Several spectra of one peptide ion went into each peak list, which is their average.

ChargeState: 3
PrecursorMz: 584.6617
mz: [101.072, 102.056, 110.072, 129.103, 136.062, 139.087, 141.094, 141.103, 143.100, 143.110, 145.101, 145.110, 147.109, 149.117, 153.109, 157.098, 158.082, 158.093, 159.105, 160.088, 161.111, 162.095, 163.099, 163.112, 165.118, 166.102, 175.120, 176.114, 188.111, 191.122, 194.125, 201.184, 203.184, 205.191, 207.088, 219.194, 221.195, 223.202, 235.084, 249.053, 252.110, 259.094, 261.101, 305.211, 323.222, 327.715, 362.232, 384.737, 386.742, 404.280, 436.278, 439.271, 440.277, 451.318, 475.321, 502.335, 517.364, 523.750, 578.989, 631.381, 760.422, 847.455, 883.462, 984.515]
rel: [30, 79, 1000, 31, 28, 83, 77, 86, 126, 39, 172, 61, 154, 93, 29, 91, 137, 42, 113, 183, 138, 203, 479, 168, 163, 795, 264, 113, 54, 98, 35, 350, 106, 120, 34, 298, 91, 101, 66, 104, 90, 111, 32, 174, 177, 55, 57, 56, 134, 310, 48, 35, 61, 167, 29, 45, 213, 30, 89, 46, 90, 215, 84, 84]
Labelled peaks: 175.120 y1 +R; 502.335 y4 +LTL; 631.381 y5 +E; 760.422 y6 +E; 847.455 y7 +S; 984.515 y8 +H; 404.280 b1 +[iTRAQ8plex]-V; 517.364 b2 +L; 327.715 b3(2+) +H; 384.737 b4(2+) +N; 158.093 y1-NH3; 578.989 precursor-NH3(3+); 102.056 immonium E; 110.072 immonium H; 305.211 intact tag
Matches:
- [iTRAQ8plex]-VLHNHSEELTLR (0.99)
Modified residues: an iTRAQ 8-plex tag on the N-terminus; Formula: C69[13C]7H126N23[15N]O23; Explained intensity: 31%; Cleavages seen: 9 of 11; Organism: Escherichia coli; Stretches of unproven order: L9-L11

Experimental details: The sample was prepared from Escherichia coli. Fragmentation by HCD.